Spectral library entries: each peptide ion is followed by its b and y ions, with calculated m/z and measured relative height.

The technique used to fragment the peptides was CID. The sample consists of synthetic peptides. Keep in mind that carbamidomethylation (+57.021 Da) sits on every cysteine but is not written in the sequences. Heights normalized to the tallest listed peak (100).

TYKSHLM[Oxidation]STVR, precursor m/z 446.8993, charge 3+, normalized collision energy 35
175.119 = 3 (y1)
197.110 = 1 (b3++)
231.637 = 1 (y4++)
240.626 = 1 (b4++)
265.118 = 10 (b2)
274.187 = 1 (y2)
305.155 = 2 (y5++)
309.156 = 2 (b5++)
361.697 = 20 (y6++)
365.698 = 8 (b6++)
375.235 = 2 (y3)
393.213 = 1 (b3)
430.226 = 7 (y7++)
439.215 = 7 (b7++)
462.267 = 17 (y4)
473.742 = 24 (y8++)
480.245 = 3 (b4)
482.731 = 1 (b8++)
533.255 = 1 (b9++)
537.790 = 100 (y9++)
582.790 = 2 (b10++)
609.302 = 14 (y5)
617.304 = 11 (b5)
619.322 = 18 (y10++)
722.387 = 4 (y6)
730.388 = 1 (b6)
859.445 = 1 (y7)
877.424 = 1 (b7)
946.477 = 2 (y8)
964.456 = 1 (b8)
1065.503 = 1 (b9)

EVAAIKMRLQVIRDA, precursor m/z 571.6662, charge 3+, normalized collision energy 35
181.095 = 1 (y3++)
205.082 = 3 (y2)
229.118 = 8 (b2)
287.171 = 2 (y5++)
300.155 = 9 (b3)
306.689 = 1 (b6++)
351.201 = 1 (y6++)
361.183 = 4 (y3)
371.193 = 14 (b4)
372.210 = 8 (b7++)
450.260 = 14 (b8++)
474.267 = 11 (y4)
484.277 = 16 (b5)
485.793 = 22 (y8++)
551.313 = 65 (y9++)
570.832 = 1 (b10++)
573.336 = 1 (y5)
612.372 = 9 (b6)
615.361 = 100 (y10++)
620.366 = 5 (b11++)
671.903 = 48 (y11++)
676.908 = 9 (b12++)
701.394 = 12 (y6)
707.422 = 60 (y12++)
742.940 = 65 (y13++)
743.412 = 54 (b7)
792.474 = 4 (y14++)
812.472 = 39 (b14++)
814.478 = 9 (y7)
899.513 = 3 (b8)
970.579 = 3 (y8)
1012.597 = 2 (b9)
1140.656 = 1 (b10)

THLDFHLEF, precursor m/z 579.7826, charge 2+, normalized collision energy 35
166.086 = 1 (y1)
239.114 = 20 (b2)
273.140 = 1 (y4++)
295.129 = 4 (y2)
346.674 = 1 (y5++)
352.198 = 6 (b3)
376.180 = 10 (b6++)
404.187 = 1 (y6++)
408.213 = 4 (y3)
432.722 = 9 (b7++)
467.225 = 11 (b4)
497.243 = 100 (b8++)
529.259 = 9 (y8++)
545.272 = 4 (y4)
614.293 = 3 (b5)
692.340 = 11 (y5)
751.352 = 11 (b6)
807.367 = 9 (y6)
864.436 = 20 (b7)
920.451 = 30 (y7)
993.479 = 7 (b8)
1057.510 = 1 (y8)

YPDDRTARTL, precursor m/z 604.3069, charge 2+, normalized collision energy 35
233.150 = 2 (y2)
261.123 = 1 (b2)
324.143 = 1 (b5++)
359.222 = 43 (y6++)
376.150 = 2 (b3)
389.251 = 1 (y3)
410.185 = 1 (b7++)
416.735 = 100 (y7++)
460.288 = 3 (y4)
474.249 = 39 (y8++)
488.236 = 11 (b8++)
491.177 = 6 (b4)
522.775 = 6 (y9++)
538.760 = 11 (b9++)
561.336 = 7 (y5)
647.278 = 2 (b5)
717.437 = 3 (y6)
748.326 = 1 (b6)
819.363 = 1 (b7)
832.464 = 1 (y7)
947.490 = 1 (y8)
975.464 = 1 (b8)
1076.512 = 1 (b9)

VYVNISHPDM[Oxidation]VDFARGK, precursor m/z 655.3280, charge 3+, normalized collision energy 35
204.134 = 1 (y2)
216.140 = 1 (y4++)
263.139 = 9 (b2)
289.674 = 2 (y5++)
347.188 = 1 (y6++)
360.235 = 1 (y3)
362.207 = 2 (b3)
407.216 = 1 (b7++)
431.272 = 2 (y4)
470.239 = 4 (y8++)
476.250 = 2 (b4)
513.256 = 2 (b9++)
527.753 = 2 (y9++)
576.279 = 11 (y10++)
578.341 = 6 (y5)
586.774 = 2 (b10++)
589.334 = 6 (b5)
636.308 = 3 (b11++)
644.809 = 7 (y11++)
676.366 = 1 (b6)
688.325 = 35 (y12++)
693.368 = 4 (y6)
744.867 = 14 (y13++)
767.356 = 2 (b13++)
792.436 = 3 (y7)
801.888 = 51 (y14++)
802.874 = 13 (b14++)
813.425 = 3 (b7)
851.422 = 100 (y15++)
880.925 = 2 (b15++)
909.436 = 1 (b16++)
910.478 = 1 (b8)
932.954 = 11 (y16++)
939.472 = 2 (y8)
1025.505 = 3 (b9)
1054.499 = 1 (y9)
1151.551 = 2 (y10)
1172.541 = 1 (b10)
1288.610 = 1 (y11)
1386.636 = 1 (b12)

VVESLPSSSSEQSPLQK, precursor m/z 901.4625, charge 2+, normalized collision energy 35
275.171 = 1 (y2)
328.187 = 1 (b3)
388.255 = 1 (y3)
415.219 = 2 (b4)
485.308 = 9 (y4)
502.256 = 1 (y9++)
528.303 = 12 (b5)
572.340 = 6 (y5)
589.288 = 1 (y11++)
625.356 = 1 (b6)
637.815 = 6 (y12++)
694.357 = 4 (y13++)
700.399 = 2 (y6)
712.388 = 1 (b7)
737.873 = 3 (y14++)
799.420 = 1 (b8)
802.394 = 6 (y15++)
829.441 = 2 (y7)
851.928 = 1 (y16++)
886.452 = 1 (b9)
916.473 = 4 (y8)
973.484 = 1 (b10)
1003.505 = 5 (y9)
1090.537 = 3 (y10)
1102.526 = 1 (b11)
1177.570 = 2 (y11)
1230.585 = 5 (b12)
1274.622 = 100 (y12)
1317.617 = 7 (b13)
1387.706 = 2 (y13)
1414.670 = 1 (b14)
1474.738 = 2 (y14)
1527.754 = 2 (b15)
1603.781 = 1 (y15)
1655.812 = 3 (b16)

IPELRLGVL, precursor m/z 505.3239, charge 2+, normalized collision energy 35
211.144 = 2 (b2)
231.170 = 1 (y2)
279.192 = 1 (y5++)
288.192 = 1 (y3)
305.190 = 1 (b5++)
335.734 = 1 (y6++)
340.187 = 2 (b3)
390.242 = 1 (b7++)
400.255 = 1 (y7++)
401.276 = 1 (y4)
439.777 = 9 (b8++)
448.782 = 100 (y8++)
453.271 = 1 (b4)
557.377 = 2 (y5)
609.372 = 2 (b5)
670.461 = 3 (y6)
722.456 = 1 (b6)
779.477 = 1 (b7)
799.504 = 10 (y7)
878.546 = 2 (b8)
896.556 = 7 (y8)

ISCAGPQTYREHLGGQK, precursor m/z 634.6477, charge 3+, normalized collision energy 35
195.111 = 1 (y4++)
201.123 = 4 (b2)
251.653 = 1 (y5++)
275.171 = 1 (y2)
320.182 = 1 (y6++)
332.193 = 1 (y3)
361.154 = 3 (b3)
389.214 = 1 (y4)
432.191 = 6 (b4)
489.213 = 4 (b5)
502.298 = 3 (y5)
544.286 = 4 (y9++)
586.265 = 4 (b6)
594.810 = 4 (y10++)
639.357 = 1 (y6)
700.822 = 1 (b12++)
707.365 = 25 (y12++)
714.324 = 1 (b7)
735.876 = 78 (y13++)
757.364 = 3 (b13++)
768.400 = 1 (y7)
771.395 = 71 (y14++)
814.386 = 1 (b15++)
815.372 = 1 (b8)
851.410 = 100 (y15++)
878.415 = 9 (b16++)
894.926 = 75 (y16++)
924.501 = 1 (y8)
978.435 = 1 (b9)
1087.564 = 1 (y9)
1188.612 = 1 (y10)
1263.579 = 1 (b11)

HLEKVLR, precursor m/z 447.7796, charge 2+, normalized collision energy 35
175.119 = 14 (y1)
251.150 = 52 (b2)
258.187 = 2 (y4++)
288.203 = 7 (y2)
304.182 = 3 (b5++)
379.250 = 15 (y6++)
380.193 = 7 (b3)
387.271 = 9 (y3)
508.288 = 1 (b4)
515.366 = 21 (y4)
607.356 = 2 (b5)
644.409 = 100 (y5)
720.440 = 11 (b6)
757.493 = 32 (y6)

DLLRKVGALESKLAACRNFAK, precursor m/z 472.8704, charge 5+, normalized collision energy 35
147.113 = 10 (y1)
183.113 = 7 (y3++)
209.471 = 2 (b5+++)
212.459 = 2 (y5+++)
218.150 = 5 (y2)
229.118 = 28 (b2)
240.134 = 1 (y4++)
242.494 = 6 (b6+++)
249.655 = 3 (b4++)
261.501 = 5 (b7+++)
285.180 = 4 (b8+++)
289.482 = 1 (y7+++)
313.161 = 4 (y8+++)
318.185 = 2 (y5++)
342.202 = 22 (b3)
365.218 = 4 (y3)
393.554 = 8 (y10+++)
394.900 = 4 (b11+++)
398.200 = 23 (y6++)
433.719 = 31 (y7++)
469.237 = 1 (y8++)
475.293 = 5 (b13+++)
479.261 = 7 (y4)
483.808 = 9 (b9++)
498.303 = 13 (b4)
498.972 = 12 (b14+++)
503.273 = 27 (y13+++)
522.651 = 12 (b15+++)
548.330 = 100 (b10++)
575.994 = 4 (b16+++)
578.982 = 38 (y16+++)
589.827 = 17 (y10++)
591.846 = 17 (b11++)
621.680 = 4 (y17+++)
626.398 = 43 (b5)
633.343 = 36 (y11++)
635.362 = 8 (y5)
655.893 = 78 (b12++)
673.714 = 3 (y18+++)
697.864 = 16 (y12++)
711.409 = 2 (y19+++)
712.435 = 5 (b13++)
715.065 = 12 (b19+++)
725.467 = 7 (b6)
738.744 = 8 (b20+++)
747.954 = 3 (b14++)
754.406 = 30 (y13++)
782.488 = 3 (b7)
783.472 = 2 (b15++)
789.925 = 2 (y14++)
795.393 = 4 (y6)
818.435 = 6 (y15++)
853.525 = 2 (b8)
863.488 = 1 (b16++)
866.430 = 3 (y7)
937.467 = 2 (y8)
941.538 = 1 (b17++)
966.609 = 2 (b9)
998.560 = 1 (b18++)
1050.551 = 1 (y9)
1066.610 = 1 (y19++)
1095.652 = 1 (b10)
1107.612 = 1 (b20++)
1123.152 = 1 (y20++)
1178.646 = 1 (y10)
1182.684 = 1 (b11)

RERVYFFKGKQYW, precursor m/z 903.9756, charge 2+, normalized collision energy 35
286.151 = 6 (b2)
368.160 = 2 (y2)
405.219 = 1 (y6++)
426.230 = 1 (b6++)
442.252 = 6 (b3)
496.219 = 4 (y3)
499.764 = 1 (b7++)
541.320 = 2 (b4)
552.287 = 1 (y8++)
563.811 = 8 (b8++)
592.322 = 3 (b9++)
624.314 = 8 (y4)
633.819 = 2 (y9++)
656.370 = 44 (b10++)
681.336 = 22 (y5)
683.353 = 2 (y10++)
704.384 = 5 (b5)
720.399 = 30 (b11++)
761.404 = 4 (y11++)
801.931 = 100 (b12++)
809.430 = 16 (y6)
825.925 = 5 (y12++)
851.452 = 8 (b6)
956.499 = 11 (y7)
998.521 = 10 (b7)
1103.567 = 7 (y8)
1126.616 = 22 (b8)
1183.637 = 10 (b9)
1266.631 = 6 (y9)
1311.732 = 4 (b10)
1365.699 = 7 (y10)
1439.791 = 1 (b11)
1521.800 = 17 (y11)
1650.843 = 4 (y12)

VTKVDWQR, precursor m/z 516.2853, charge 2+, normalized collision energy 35
175.119 = 3 (y1)
201.123 = 5 (b2)
214.647 = 1 (b4++)
272.160 = 1 (b5++)
302.646 = 1 (y4++)
303.178 = 3 (y2)
329.218 = 9 (b3)
352.180 = 1 (y5++)
365.200 = 1 (b6++)
416.227 = 100 (y6++)
428.287 = 22 (b4)
429.229 = 5 (b7++)
466.751 = 52 (y7++)
489.257 = 39 (y3)
543.314 = 21 (b5)
604.284 = 57 (y4)
703.352 = 76 (y5)
729.393 = 2 (b6)
831.447 = 26 (y6)
857.452 = 3 (b7)
932.495 = 2 (y7)

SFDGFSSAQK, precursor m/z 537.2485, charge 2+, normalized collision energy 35
235.108 = 28 (b2)
275.171 = 2 (y2)
334.174 = 1 (y6++)
346.208 = 5 (y3)
350.135 = 23 (b3)
407.156 = 6 (b4)
420.198 = 3 (y8++)
433.241 = 15 (y4)
493.733 = 4 (y9++)
520.273 = 48 (y5)
554.225 = 10 (b5)
641.257 = 6 (b6)
667.341 = 13 (y6)
724.362 = 37 (y7)
728.289 = 2 (b7)
799.326 = 1 (b8)
839.389 = 100 (y8)
927.384 = 9 (b9)
986.458 = 1 (y9)

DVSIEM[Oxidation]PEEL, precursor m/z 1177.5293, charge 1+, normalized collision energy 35
390.187 = 2 (y3)
415.219 = 1 (b4)
487.240 = 46 (y4)
544.261 = 2 (b5)
634.275 = 32 (y5)
691.297 = 70 (b6)
763.318 = 22 (y6)
788.349 = 2 (b7)
876.402 = 10 (y7)
917.392 = 16 (b8)
963.434 = 56 (y8)
1046.435 = 100 (b9)
1062.502 = 2 (y9)